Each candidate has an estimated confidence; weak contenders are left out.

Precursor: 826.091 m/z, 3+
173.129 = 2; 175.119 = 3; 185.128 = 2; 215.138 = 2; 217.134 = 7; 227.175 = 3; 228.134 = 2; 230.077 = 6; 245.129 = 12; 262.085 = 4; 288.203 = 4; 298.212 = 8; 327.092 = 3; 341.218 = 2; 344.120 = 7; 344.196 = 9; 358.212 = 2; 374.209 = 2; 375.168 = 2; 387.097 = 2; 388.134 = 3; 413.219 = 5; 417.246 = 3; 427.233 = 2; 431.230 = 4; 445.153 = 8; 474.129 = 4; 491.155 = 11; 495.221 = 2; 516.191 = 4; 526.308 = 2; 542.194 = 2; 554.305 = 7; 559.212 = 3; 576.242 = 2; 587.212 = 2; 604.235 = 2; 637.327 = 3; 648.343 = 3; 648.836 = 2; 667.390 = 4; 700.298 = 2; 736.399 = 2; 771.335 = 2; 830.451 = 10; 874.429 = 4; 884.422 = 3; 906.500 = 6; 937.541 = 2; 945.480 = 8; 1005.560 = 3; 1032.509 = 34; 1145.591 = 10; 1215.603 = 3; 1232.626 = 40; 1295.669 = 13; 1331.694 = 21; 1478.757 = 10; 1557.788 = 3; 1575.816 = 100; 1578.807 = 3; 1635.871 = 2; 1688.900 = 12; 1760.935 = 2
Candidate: DNNM[Oxidation]LLAIPFVSISDYLHELR (secure, 98%)
PTMs: oxidation on M4
Explained intensity: 81%
Bond coverage: 18 of 20
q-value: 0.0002
Neutral mass: 2475.251 Da
Order not shown by the fragments: D1-N2, L6-A7
Peak labels: 175.12 [y1], 185.13 [int. LA], 217.13 [int. PF-CO], 227.18 [int. LL], 230.08 [b2], 245.13 [int. PF], 262.09 [int. NM[Oxidation]], 288.20 [y2], 298.21 [int. LLA], 327.09 [b3-NH3], 344.12 [b3], 344.20 [int. PFV], 358.21 [int. IPF], 374.21 [int. M[Oxidation]LL], 375.17 [int. NM[Oxidation]L], 417.25 [y3], 431.23 [int. PFVS], 474.13 [b4-NH3], 491.16 [b4], 554.31 [y4], 576.24 [a5], 587.21 [b5-NH3], 604.24 [b5], 667.39 [y5], 700.30 [b6-NH3], 771.34 [b7-NH3], 830.45 [y6], 884.42 [b8-NH3], 945.48 [y7], 1032.51 [y8], 1145.59 [y9], 1215.60 [y10-NH3], 1232.63 [y10], 1331.69 [y11], 1478.76 [y12], 1575.82 [y13], 1688.90 [y14]

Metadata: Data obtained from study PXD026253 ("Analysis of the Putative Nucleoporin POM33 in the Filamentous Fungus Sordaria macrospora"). Derived from Sordaria macrospora. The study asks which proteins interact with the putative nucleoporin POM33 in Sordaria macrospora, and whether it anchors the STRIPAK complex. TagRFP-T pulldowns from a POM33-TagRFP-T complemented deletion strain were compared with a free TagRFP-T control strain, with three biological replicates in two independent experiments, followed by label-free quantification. Recorded for this sample: material: mycelium; medium: biomalt maize medium (BMM), liquid; time: 3 days growth; extract: anti-TagRFP-T pulldown, in-gel tryptic digest. Protease: trypsin. The measurements were made on Q Exactive HF. Charge deconvolution was applied to those fragments whose charge was readable.